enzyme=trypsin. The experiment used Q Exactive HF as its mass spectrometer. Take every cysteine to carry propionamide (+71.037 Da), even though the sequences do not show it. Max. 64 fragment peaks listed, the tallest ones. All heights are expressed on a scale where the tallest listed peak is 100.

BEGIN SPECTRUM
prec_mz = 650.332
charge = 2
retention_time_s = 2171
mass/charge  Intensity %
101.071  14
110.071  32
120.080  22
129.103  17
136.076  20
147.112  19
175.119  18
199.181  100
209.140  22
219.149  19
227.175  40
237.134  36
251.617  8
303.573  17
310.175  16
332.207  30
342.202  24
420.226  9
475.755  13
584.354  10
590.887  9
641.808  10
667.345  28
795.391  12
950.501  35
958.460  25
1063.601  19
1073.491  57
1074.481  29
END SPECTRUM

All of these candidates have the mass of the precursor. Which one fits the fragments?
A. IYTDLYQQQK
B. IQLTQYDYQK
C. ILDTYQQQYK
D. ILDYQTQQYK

D

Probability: 0.99
Peak assignments:
* 199.181 = a2
* 1073.491 = y8
* 227.175 = b2
* 667.345 = y5
* 958.460 = y7
* 342.202 = b3
* 136.076 = Y immonium
* 147.112 = y1
* 129.103 = y1-H2O
* 310.175 = y2
* 101.071 = Q immonium
* 795.391 = y6
* 420.226 = y3-H2O